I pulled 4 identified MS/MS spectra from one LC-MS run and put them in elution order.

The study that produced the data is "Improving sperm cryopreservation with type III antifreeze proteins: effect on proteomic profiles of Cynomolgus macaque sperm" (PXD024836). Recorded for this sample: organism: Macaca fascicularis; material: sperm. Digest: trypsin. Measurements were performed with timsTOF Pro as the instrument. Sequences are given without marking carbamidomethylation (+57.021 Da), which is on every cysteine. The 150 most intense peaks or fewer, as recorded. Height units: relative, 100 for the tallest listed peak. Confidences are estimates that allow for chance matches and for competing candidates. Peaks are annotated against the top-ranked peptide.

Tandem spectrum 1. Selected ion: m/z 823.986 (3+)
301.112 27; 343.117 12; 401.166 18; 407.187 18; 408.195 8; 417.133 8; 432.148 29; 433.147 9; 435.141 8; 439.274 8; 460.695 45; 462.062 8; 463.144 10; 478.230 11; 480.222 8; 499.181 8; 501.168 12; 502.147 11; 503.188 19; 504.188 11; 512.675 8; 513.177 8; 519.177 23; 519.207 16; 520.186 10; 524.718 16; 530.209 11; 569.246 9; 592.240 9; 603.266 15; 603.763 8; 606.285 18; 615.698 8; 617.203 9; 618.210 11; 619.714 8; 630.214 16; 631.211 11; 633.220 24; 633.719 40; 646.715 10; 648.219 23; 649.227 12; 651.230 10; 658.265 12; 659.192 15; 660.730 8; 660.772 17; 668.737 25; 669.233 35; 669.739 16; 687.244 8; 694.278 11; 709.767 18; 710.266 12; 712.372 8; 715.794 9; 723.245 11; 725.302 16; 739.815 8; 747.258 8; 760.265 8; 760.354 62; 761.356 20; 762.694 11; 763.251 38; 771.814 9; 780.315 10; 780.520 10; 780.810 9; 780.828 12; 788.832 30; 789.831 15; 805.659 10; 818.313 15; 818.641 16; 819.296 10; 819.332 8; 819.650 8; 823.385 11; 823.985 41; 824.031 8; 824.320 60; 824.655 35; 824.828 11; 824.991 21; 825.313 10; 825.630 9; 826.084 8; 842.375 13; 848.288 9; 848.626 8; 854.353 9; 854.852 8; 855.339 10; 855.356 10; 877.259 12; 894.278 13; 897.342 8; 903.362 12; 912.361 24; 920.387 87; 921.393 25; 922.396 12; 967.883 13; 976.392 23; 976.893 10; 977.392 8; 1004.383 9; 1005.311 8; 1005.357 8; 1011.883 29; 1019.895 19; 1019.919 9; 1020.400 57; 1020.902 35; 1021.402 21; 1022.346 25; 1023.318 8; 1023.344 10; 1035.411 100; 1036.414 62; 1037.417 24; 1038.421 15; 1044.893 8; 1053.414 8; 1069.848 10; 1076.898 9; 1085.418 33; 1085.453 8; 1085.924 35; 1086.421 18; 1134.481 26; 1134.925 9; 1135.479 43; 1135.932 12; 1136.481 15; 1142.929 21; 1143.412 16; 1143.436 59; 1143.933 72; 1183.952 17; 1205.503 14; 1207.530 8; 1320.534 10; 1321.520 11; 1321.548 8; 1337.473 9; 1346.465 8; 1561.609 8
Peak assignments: 1035.411 y9+, 920.387 y8+, 1036.414 y9+ 13C, 760.354 y7+, 824.320 precursor+++ 13C, 460.695 y8++, 823.985 precursor+++, 763.251 b7+, 1085.924 y19++ 13C, 824.655 precursor+++ 13C2, 1085.418 y19++, 788.832 y14++, 432.148 b4+, 301.112 b3+, 1134.481 y10+, 921.393 y8+ 13C, 1022.346 b9+, 1037.417 y9+ 13C2, 648.219 b6+, 519.177 b5+, 976.392 y17++, 824.991 precursor+++ 13C3, 1142.929 y20++, 761.356 y7+ 13C, 503.188 internal-DMQQ, 606.285 y5+, 407.187 y3+, 1086.421 y19++ 13C2, 660.772 y12++, 818.641 precursor-NH3+++ 13C, 630.214 b6-H2O+, 1038.421 y9+ 13C3, 818.313 precursor-NH3+++, 603.266 y11++, 1205.503 y11+, 894.278 b8+, 967.883 y17-NH3++, 877.259 b8-NH3+, 649.227 b6+ 13C, 501.168 b5-H2O+, 922.396 y8+ 13C2, 903.362 y8-NH3+, 504.188 internal-DMQQ 13C, 478.230 y4+, 502.147 b5-NH3+, 631.211 b6-H2O+ 13C, 780.315 y14-NH3++, 520.186 b5+ 13C, 1320.534 y12+, 855.356 y15++ 13C2, 976.893 y17++ 13C, 463.144 internal-DMSE, 1023.344 b9+ 13C, 433.147 b4+ 13C, 780.810 y14-NH3++ 13C, 1019.919 y18++, 715.794 y13-H2O++, 1076.898 y19-NH3++, 854.353 y15++, 977.392 y17++ 13C2, 603.763 y11++ 13C, 1005.311 b9-NH3+, 854.852 y15++ 13C, 1321.548 y12+ 13C
Peptide: NADMSEDMQQDAVDCAT(-h2o)QAMEK
Assignment confidence: 0.90

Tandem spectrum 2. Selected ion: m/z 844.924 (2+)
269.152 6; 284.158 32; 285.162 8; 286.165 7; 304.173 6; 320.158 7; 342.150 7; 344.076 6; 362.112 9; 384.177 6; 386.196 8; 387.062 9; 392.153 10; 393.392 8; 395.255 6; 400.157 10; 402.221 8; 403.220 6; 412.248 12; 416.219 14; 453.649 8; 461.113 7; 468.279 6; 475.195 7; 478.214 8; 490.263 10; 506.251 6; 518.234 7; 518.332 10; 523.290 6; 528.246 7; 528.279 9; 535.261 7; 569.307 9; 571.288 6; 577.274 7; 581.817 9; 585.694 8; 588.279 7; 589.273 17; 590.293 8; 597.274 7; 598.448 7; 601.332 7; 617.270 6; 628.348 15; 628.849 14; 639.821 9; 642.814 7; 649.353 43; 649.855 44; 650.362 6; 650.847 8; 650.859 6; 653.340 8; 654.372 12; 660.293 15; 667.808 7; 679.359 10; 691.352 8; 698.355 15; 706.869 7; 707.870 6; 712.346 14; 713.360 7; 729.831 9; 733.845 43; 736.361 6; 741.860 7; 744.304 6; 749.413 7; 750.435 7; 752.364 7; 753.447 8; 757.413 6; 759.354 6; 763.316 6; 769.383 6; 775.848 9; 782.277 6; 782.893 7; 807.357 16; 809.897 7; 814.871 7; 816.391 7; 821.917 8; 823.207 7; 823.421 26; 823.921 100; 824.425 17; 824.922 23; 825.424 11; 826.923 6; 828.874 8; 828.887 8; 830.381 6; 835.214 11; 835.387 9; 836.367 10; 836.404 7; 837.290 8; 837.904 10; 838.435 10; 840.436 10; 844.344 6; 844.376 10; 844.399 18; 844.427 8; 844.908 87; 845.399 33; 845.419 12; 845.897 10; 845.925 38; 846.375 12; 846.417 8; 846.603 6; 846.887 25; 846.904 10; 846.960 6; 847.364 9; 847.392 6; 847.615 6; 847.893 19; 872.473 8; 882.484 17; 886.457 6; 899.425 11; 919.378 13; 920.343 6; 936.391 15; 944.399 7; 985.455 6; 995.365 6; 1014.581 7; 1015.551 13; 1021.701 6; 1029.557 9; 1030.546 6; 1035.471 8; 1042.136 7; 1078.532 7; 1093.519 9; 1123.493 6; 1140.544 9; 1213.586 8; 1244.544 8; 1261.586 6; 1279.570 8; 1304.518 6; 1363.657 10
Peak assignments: 649.855 y11++ 13C, 649.353 y11++, 284.158 y3+, 882.484 y8+, 807.357 b6+, 660.293 b5+, 698.355 y12-NH3++, 936.391 b7+, 919.378 b7-NH3+, 654.372 y6+, 412.248 y4+, 1029.557 y9+, 753.447 y7+, 1035.471 b8+, 285.162 y3+ 13C, 836.404 precursor-NH3++, 518.234 b8++, 706.869 y12++, 523.290 y5-H2O+, 468.279 internal-IEKP, 757.413 internal-PK(carb)FEVI, 650.362 y11++ 13C2, 650.859 y11++ 13C3
Peptide: FEDPK(carb)FEVIEKPPA
Assignment confidence: 0.90

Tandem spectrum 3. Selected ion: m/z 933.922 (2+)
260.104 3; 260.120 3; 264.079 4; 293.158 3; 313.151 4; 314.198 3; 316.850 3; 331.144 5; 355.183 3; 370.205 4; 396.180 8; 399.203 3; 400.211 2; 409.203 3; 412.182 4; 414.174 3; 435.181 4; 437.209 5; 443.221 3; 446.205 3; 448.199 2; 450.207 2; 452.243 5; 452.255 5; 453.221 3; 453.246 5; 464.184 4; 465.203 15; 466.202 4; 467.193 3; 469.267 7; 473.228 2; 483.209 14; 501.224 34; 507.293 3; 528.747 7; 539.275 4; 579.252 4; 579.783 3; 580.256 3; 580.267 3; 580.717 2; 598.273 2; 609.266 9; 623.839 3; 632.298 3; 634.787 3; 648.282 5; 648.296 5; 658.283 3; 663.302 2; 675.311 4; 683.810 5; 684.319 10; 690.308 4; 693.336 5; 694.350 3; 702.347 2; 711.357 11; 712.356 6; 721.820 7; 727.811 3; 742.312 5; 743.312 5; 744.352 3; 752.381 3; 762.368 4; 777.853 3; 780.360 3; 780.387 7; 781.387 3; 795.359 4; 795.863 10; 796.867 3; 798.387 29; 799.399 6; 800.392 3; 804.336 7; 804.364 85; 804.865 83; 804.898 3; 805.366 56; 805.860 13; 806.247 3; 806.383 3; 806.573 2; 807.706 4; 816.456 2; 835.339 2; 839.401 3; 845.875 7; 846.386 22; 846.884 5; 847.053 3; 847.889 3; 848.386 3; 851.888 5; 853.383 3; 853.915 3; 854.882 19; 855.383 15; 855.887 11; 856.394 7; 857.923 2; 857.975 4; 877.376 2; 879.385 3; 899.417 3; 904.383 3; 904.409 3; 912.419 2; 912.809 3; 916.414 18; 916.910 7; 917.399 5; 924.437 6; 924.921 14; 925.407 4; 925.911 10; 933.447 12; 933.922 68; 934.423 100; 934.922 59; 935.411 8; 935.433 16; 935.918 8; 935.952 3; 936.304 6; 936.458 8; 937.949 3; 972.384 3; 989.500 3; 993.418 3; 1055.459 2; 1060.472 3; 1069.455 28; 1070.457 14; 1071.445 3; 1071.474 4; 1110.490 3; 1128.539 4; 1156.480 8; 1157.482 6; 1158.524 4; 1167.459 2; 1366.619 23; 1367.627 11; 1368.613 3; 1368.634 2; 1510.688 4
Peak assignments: 934.423 precursor++ 13C, 804.364 y14++, 804.865 y14++ 13C, 933.922 precursor++, 934.922 precursor++ 13C2, 805.366 y14++ 13C2, 501.224 b6+, 798.387 b9+, 1069.455 y8+, 1366.619 y11+, 854.882 y15++, 855.383 y15++ 13C, 1070.457 y8+ 13C, 483.209 b6-H2O+, 924.921 precursor-H2O++, 805.860 y14++ 13C3, 1367.627 y11+ 13C, 711.357 b8+, 855.887 y15++ 13C2, 396.180 b5-H2O+, 1156.480 y9+, 780.387 b9-H2O+, 845.875 y15-H2O++, 856.394 y15++ 13C3, 1157.482 y9+ 13C, 712.356 b8+ 13C, 693.336 b8-H2O+, 742.312 y5+, 683.810 y11++, 743.312 y5+ 13C, 452.243 internal-PGSPL, 313.151 y2+, 795.359 y14-H2O++, 925.407 precursor-NH3++, 1510.688 y13+, 539.275 internal-PGSPLS, 579.252 y4+, 781.387 b9-H2O+ 13C, 260.120 b3+, 414.174 internal-EHF, 777.853 b15++, 972.384 y7+, 580.267 b7-H2O+, 580.256 y4+ 13C, 450.207 y3+, 1368.634 y11+ 13C2, 598.273 b7+, 473.228 a6+
Peptide: ASTPGSPLSPTEYEHFF
Assignment confidence: 0.99

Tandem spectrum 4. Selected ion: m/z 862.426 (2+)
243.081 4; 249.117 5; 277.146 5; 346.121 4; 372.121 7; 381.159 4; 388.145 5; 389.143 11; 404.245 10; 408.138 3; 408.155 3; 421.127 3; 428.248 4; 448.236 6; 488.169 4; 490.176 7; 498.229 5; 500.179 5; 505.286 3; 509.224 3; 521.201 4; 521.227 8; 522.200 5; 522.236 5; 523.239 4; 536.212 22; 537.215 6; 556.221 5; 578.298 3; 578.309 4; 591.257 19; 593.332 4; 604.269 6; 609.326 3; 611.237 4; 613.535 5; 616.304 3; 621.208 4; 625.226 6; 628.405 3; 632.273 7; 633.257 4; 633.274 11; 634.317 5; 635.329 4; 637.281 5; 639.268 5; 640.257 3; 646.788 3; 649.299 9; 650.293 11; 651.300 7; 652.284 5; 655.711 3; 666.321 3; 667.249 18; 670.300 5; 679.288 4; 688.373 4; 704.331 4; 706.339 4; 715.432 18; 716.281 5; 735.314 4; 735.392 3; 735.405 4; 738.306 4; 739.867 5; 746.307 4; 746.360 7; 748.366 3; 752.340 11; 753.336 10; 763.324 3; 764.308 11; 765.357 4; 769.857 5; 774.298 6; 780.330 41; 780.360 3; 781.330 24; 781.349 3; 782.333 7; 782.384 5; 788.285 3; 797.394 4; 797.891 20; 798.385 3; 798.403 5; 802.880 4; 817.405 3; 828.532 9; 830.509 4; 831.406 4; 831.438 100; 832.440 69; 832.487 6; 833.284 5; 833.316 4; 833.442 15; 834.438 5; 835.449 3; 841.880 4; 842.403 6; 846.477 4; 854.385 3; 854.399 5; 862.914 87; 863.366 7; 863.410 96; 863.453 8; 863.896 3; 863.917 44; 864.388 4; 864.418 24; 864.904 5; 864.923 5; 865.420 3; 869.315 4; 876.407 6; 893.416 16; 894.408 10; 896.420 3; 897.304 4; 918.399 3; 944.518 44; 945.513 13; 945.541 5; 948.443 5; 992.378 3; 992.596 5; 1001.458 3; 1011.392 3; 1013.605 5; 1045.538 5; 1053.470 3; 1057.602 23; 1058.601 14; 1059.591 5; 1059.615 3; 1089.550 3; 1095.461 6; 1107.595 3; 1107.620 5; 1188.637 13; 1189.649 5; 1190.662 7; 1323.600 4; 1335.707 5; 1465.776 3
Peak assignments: 831.438 y8+, 832.440 y8+ 13C, 944.518 y9+, 780.330 b6+, 781.330 b6+ 13C, 1057.602 y10+, 536.212 b4+, 667.249 b5+, 893.416 b7+, 1058.601 y10+ 13C, 1188.637 y11+, 389.143 b3+, 752.340 a6+, 782.333 b6+ 13C2, 372.121 b3-NH3+, 1190.662 y11+ 13C2, 537.215 b4+ 13C, 1189.649 y11+ 13C, 1335.707 y12+, 408.155 internal-EFM, 865.420 a7+, 578.298 y5+
Peptide: MQEFMILPVGAANFR
Assignment confidence: 0.99